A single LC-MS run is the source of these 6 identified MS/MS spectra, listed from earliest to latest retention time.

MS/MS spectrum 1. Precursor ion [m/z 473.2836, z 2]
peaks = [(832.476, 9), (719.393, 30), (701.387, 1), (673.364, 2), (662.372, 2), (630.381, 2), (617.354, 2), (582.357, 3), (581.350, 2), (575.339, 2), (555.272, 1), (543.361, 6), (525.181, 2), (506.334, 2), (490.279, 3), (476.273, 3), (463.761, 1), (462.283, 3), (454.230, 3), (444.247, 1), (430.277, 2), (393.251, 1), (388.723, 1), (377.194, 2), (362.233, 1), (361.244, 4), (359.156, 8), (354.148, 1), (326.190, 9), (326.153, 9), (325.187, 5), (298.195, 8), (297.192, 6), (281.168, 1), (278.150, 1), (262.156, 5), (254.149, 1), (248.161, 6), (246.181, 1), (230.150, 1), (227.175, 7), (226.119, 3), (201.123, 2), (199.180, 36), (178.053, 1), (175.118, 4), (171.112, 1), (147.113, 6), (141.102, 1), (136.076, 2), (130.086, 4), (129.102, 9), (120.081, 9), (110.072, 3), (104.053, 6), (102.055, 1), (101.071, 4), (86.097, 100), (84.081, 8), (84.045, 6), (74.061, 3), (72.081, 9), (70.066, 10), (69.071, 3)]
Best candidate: ILGSVDITK
Probability correct: 0.99
Explained intensity: 63%
Ions assigned: imm V at 72.081, imm T at 74.061, imm K-NH3 at 84.081, imm L/I at 86.097, y1-H2O+ at 129.102, y1-NH3+ at 130.086, y1+ at 147.113, internal-LG at 171.112, a2+ at 199.180, b2+ at 227.175, y2-H2O+ at 230.150, y2+ at 248.161, internal-GSVD at 359.156, y3+ at 361.244, y4+ at 476.273, y5+ at 575.339, y6+ at 662.372, y7-H2O+ at 701.387, y7+ at 719.393, y8+ at 832.476

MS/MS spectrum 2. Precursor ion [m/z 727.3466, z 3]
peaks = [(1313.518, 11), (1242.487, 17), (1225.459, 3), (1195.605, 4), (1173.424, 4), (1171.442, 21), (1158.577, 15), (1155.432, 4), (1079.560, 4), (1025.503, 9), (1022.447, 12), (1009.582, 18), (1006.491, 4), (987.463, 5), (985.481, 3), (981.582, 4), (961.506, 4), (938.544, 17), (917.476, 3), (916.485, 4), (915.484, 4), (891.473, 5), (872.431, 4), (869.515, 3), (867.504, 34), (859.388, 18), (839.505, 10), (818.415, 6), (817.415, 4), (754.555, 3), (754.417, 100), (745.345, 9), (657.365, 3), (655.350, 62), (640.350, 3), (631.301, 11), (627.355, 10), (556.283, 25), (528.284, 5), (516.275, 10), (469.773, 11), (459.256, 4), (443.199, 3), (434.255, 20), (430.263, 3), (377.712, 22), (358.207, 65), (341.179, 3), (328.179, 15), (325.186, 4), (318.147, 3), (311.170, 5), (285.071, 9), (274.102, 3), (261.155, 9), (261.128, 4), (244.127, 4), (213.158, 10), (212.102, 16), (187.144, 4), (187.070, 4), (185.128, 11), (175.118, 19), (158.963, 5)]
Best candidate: RGDNIVVLAAC[Methylthio]YNNDGTPNK
Probability correct: 0.99
Explained intensity: 81%
Ions assigned: internal-LA at 185.128, internal-PN at 212.102, internal-IV at 213.158, y2-NH3+ at 244.127, y2+ at 261.155, internal-DGT at 274.102, b6++ at 328.179, y3-NH3+ at 341.179, y3+ at 358.207, b7++ at 377.712, b8++ at 434.255, b4+ at 443.199, y4+ at 459.256, b9++ at 469.773, y5+ at 516.275, a5+ at 528.284, b5+ at 556.283, a6+ at 627.355, y6+ at 631.301, b6+ at 655.350, y7+ at 745.345, b7+ at 754.417, a8+ at 839.505, y8+ at 859.388, b8+ at 867.504, b9+ at 938.544, a10+ at 981.582, b10+ at 1009.582, y9+ at 1022.447, b11+ at 1158.577, y10+ at 1171.442, y11-NH3+ at 1225.459, y11+ at 1242.487, y12+ at 1313.518

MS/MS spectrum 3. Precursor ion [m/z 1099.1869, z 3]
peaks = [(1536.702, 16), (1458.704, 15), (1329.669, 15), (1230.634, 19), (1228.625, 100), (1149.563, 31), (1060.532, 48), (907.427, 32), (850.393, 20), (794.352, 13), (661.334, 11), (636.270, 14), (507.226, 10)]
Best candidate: NHQQQSAIELSEASENAETPAPLTLENMDK
Probability correct: 0.90
Explained intensity: 87%
Ions assigned: y4+ at 507.226, y5+ at 636.270, b7+ at 794.352, y7+ at 850.393, b8+ at 907.427, y9+ at 1060.532, b10+ at 1149.563, y11+ at 1228.625, y12+ at 1329.669, y13+ at 1458.704

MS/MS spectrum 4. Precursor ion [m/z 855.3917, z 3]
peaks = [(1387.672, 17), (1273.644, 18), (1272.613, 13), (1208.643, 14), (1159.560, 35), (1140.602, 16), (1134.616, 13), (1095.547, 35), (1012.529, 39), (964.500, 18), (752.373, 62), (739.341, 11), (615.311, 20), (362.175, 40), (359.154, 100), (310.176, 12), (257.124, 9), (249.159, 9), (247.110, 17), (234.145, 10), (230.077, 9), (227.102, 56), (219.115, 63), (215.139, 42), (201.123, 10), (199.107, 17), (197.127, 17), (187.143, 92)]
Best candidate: TLM[Oxidation]VNDDGSDLDIM[Oxidation]FIHASFYK
Probability correct: 0.90
Explained intensity: 59%
Ions assigned: a2+ at 187.143, b2-H2O+ at 197.127, b2+ at 215.139, internal-M[Oxidation]V-CO at 219.115, internal-ND at 230.077, internal-M[Oxidation]V at 247.110, y2+ at 310.176, b3+ at 362.175, y5+ at 615.311, y6+ at 752.373, y8+ at 1012.529, y9+ at 1159.560, y10-CH4SO+ at 1208.643, y11+ at 1387.672

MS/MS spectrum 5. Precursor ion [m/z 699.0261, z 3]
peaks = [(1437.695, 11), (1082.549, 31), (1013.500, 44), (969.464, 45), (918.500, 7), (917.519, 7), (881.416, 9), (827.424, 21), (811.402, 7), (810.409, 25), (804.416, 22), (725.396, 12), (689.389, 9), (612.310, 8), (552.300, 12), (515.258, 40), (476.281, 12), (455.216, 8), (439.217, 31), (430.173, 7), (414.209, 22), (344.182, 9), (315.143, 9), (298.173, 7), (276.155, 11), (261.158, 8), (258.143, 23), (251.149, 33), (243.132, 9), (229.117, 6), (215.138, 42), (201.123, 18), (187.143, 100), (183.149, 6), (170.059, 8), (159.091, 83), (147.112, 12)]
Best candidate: LHYTPIEDLWQFLYEK
Probability correct: 0.99
Explained intensity: 67%
Ions assigned: y1+ at 147.112, imm W at 159.091, internal-DL-CO at 201.123, internal-IE-CO at 215.138, internal-DL at 229.117, internal-IE at 243.132, b2+ at 251.149, y2-H2O+ at 258.143, internal-FL at 261.158, y2+ at 276.155, internal-WQ at 315.143, b3+ at 414.209, y3+ at 439.217, b4+ at 515.258, y4+ at 552.300, b5+ at 612.310, b6+ at 725.396, y6+ at 827.424, b8+ at 969.464, y7+ at 1013.500, b9+ at 1082.549

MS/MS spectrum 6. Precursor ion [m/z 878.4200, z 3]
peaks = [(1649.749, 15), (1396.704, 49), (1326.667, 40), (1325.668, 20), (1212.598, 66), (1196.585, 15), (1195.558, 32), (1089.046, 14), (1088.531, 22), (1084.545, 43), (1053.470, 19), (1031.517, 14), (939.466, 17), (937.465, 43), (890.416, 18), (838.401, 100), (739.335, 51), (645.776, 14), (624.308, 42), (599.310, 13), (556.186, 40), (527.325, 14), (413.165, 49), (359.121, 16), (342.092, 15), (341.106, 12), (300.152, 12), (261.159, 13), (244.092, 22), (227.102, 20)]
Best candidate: QDDVDLAEVDHAIQFVVDNSFTR
Probability correct: 0.99
Explained intensity: 68%
Ions assigned: b2+ at 244.092, b3-H2O+ at 341.106, b3-NH3+ at 342.092, b3+ at 359.121, b5-NH3+ at 556.186, y5+ at 624.308, b12-H2O++ at 645.776, y6+ at 739.335, y7+ at 838.401, y8+ at 937.465, y9+ at 1084.545, y19++ at 1088.531, y10-NH3+ at 1195.558, y10+ at 1212.598, y11+ at 1325.668, y12+ at 1396.704

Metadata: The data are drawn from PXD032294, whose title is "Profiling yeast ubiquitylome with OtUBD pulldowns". Species sampled: Saccharomyces cerevisiae. Yeast grown in YPD to mid-log phase and lysed by cryogrinding with NEM. Lysate was native or urea-denatured, then pulled down with OtUBD or control resin and eluted with glycine pH 2.5. Proteins were MMTS-alkylated, trypsin-digested and analysed by LC-MS/MS on a Q Exactive. Experimental condition: material: whole cell lysate, affinity pulldown eluate; medium: YPD; time: mid-exponential phase. Proteolytic enzyme: trypsin. Tandem mass spectra were obtained on Q Exactive.